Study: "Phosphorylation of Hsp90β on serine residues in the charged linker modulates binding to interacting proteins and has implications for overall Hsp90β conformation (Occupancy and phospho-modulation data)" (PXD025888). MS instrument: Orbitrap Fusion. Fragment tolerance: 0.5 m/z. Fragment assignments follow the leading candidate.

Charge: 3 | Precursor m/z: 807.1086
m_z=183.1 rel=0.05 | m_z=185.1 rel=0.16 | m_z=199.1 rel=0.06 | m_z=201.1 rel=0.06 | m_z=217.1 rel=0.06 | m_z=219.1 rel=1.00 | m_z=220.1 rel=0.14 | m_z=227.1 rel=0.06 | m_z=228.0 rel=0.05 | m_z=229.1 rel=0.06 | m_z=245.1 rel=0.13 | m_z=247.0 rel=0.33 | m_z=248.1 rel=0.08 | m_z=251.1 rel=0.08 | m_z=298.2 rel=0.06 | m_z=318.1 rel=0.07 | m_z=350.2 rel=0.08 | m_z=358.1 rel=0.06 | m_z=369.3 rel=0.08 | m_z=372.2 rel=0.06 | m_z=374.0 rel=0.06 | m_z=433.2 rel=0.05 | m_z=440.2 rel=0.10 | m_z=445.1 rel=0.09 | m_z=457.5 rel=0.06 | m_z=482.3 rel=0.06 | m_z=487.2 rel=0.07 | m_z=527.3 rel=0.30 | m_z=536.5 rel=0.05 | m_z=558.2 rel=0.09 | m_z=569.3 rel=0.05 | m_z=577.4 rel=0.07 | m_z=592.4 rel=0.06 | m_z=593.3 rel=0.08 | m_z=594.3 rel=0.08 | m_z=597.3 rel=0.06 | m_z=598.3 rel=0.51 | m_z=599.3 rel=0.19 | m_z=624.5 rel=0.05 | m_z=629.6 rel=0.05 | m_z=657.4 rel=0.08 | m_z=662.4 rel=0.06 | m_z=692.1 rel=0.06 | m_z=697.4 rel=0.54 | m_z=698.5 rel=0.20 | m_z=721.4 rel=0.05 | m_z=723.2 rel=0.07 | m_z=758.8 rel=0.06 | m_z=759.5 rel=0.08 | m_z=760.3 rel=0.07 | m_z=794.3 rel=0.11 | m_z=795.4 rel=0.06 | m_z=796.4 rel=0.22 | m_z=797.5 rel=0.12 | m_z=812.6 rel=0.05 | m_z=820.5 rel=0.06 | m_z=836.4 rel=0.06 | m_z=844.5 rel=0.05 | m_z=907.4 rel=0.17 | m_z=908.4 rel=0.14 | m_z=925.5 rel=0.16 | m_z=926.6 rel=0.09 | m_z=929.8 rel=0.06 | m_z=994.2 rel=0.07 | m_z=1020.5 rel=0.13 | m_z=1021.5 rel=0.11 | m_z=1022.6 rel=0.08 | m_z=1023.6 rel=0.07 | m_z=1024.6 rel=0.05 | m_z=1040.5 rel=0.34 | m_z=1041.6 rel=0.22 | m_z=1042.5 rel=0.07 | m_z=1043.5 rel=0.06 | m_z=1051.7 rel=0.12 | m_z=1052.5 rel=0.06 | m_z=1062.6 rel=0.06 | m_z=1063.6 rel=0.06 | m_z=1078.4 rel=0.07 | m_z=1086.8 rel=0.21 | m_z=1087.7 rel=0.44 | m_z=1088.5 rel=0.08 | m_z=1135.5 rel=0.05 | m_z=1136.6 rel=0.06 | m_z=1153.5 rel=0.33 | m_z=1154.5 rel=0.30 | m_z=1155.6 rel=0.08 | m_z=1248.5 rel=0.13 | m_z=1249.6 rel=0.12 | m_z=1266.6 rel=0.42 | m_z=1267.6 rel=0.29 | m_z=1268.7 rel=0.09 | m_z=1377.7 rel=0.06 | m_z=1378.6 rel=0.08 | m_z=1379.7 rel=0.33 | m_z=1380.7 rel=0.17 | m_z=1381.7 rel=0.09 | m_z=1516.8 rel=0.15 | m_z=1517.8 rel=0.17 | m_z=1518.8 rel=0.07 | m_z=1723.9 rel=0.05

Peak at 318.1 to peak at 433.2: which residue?
The distance between the peaks is 115.1, which fits the residue mass of aspartate (D), 115.0.

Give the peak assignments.
185.1: y1 +R[Label:13C(6)15N(4)]; 298.2: y2 +L; 369.3: y3 +A; 440.2: y4 +A; 527.3: y5 +S; 598.3: y6 +A; 697.4: y7 +V; 796.4: y8 +V; 925.5: y9 +E; 1040.5: y10 +D; 1516.8: y14; 758.8: y14^2; 994.2: y18^2; 1051.7: y19^2 +D; 1086.8: y20^2 +A; 247.0: b2 +FV; 318.1: b3 +A; 433.2: b4 +D; 812.6: b14^2; 907.4: y9-H2O; 229.1: b2-H2O; 219.1: a2; 1153.5: b10 or y11; 1266.6: y12 or b11; 1379.7: y13 or b12; 599.3: y6 M+1; 698.5: y7 M+1; 797.5: y8 M+1; 926.6: y9 M+1; 1041.6: y10 M+1; 1517.8: y14 M+1

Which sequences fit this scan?
FVADEELVHLLLDEVVASAALR[Label:13C(6)15N(4)] (99%)